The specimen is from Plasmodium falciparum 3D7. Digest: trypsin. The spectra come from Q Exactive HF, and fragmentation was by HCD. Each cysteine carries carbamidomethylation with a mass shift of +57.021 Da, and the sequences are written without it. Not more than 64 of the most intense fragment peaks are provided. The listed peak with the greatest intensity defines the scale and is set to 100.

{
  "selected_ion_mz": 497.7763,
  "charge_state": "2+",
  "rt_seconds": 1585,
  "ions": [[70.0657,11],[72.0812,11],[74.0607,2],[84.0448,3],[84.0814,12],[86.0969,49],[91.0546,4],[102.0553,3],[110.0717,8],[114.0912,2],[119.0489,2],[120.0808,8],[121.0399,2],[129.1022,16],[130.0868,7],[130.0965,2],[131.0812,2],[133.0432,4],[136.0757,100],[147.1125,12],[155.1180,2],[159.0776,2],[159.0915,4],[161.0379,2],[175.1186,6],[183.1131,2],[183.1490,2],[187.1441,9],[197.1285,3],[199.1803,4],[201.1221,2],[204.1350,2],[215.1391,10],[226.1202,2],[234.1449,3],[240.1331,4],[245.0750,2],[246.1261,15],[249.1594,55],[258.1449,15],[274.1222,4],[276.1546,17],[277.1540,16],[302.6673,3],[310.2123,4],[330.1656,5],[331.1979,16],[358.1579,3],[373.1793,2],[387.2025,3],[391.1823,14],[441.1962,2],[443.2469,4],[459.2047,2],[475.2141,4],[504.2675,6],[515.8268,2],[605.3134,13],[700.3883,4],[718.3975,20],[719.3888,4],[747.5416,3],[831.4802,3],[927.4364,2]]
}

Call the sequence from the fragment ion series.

Charge 2+ and m/z 497.7763 put the neutral mass of the precursor at 993.538 Da.

y ions read from the C-terminal end; the starting point is water plus a proton (19.018):
y1 147.1125: +128.0947 = K
y2 276.1546: +129.0421 = E
y3 391.1823: +115.0277 = D
y4 504.2675: +113.0852 = L/I
y5 605.3134: +101.0459 = T
y6 718.3975: +113.0841 = L/I
y7 831.4802: +113.0827 = L/I
Subtracting the last y ion from MH+: 163.07 = Y

Stepping through the b ions from the N-terminus, beginning from a proton (1.007):
b2 277.1540: +276.1467 = maybe L/I + Y; order not shown
b 719.3888: +442.2348 = unidentified residues
What remains between the final b ion and the whole peptide (MH+, less water)? 257.15 = maybe E + K, or R + T; order not shown

For the matched peptide, YLLTLDEK, the calculated mass is 993.538 Da. The masses do not tell L from I, so that choice is not read from the ladders.

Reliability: firm, 99%
Peak assignments:
m/z 147.1125: y1 +K
m/z 276.1546: y2 +E
m/z 391.1823: y3 +D
m/z 504.2675: y4 +L
m/z 605.3134: y5 +T
m/z 718.3975: y6 +L
m/z 831.4802: y7 +L
m/z 277.1540: b2 +YL
m/z 719.3888: b6
m/z 129.1022: y1-H2O
m/z 130.0868: y1-NH3
m/z 258.1449: y2-H2O
m/z 700.3883: y6-H2O
m/z 249.1594: a2
m/z 187.1441: internal LT-CO
m/z 197.1285: internal LT-H2O
m/z 215.1391: internal LT
m/z 245.0750: internal DE
m/z 330.1656: internal TLD
m/z 358.1579: internal LDE
m/z 443.2469: internal LTLD
m/z 459.2047: internal TLDE
m/z 74.0607: imm. T
m/z 84.0448: imm. E-H2O
m/z 84.0814: imm. K-NH3
m/z 86.0969: imm. L/I
m/z 102.0553: imm. E
m/z 136.0757: imm. Y